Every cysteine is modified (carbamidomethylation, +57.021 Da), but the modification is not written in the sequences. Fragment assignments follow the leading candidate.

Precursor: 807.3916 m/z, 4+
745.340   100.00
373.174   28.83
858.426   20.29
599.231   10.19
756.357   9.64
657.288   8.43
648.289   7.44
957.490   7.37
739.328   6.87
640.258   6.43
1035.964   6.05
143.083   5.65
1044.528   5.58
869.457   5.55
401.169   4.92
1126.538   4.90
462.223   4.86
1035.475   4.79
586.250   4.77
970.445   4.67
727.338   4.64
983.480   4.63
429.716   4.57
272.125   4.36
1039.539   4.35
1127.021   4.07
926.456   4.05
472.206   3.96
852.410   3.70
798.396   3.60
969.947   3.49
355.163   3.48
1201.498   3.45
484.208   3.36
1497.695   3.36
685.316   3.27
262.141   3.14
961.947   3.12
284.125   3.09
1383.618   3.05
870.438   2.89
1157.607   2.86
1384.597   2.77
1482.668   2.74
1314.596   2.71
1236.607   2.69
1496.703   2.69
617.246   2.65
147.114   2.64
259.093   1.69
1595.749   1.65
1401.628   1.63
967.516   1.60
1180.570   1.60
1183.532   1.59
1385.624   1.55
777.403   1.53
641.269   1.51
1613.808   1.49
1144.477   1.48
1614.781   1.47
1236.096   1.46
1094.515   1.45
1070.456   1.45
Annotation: b2 = 143.083, y1 = 147.114, int EE = 259.093, y2 = 262.141, b3 = 272.125, int PGE = 284.125, int PGEA = 355.163, y7++ = 373.174, b4 = 401.169, y8++ = 429.716, y4 = 462.223, b5 = 472.206, int PGEAE = 484.208, b6 = 586.250, int PGEAED = 599.231, b7-NH3 = 640.258, y6 = 648.289, b7 = 657.288, b8-NH3 = 739.328, y7 = 745.340, b8 = 756.357, b9-NH3 = 852.410, y8 = 858.426, b10 = 926.456, y9 = 957.490, b19++ = 969.947, b19++ isotope = 970.445, b20++ = 1035.475, b11 = 1039.539, y10 = 1044.528, y20++ = 1094.515, b22-H2O++ = 1126.538, b22-NH3++ = 1127.021, y11 = 1157.607, y23++ = 1236.096, y23++ isotope = 1236.607
Peptide: AAEEANAVLGLDTQGDHM(+15.99)VMLSVIPGEAEDK
Match probability: 0.50
Close rivals: AAEEANAVLGLDTQGDHMVM(+15.99)LSVIPGEAEDK (0.45)
Precursor neutral mass: 3225.537 Da

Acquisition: This one is from Homo sapiens. Enzyme used for proteolysis: trypsin. Fragmentation: HCD.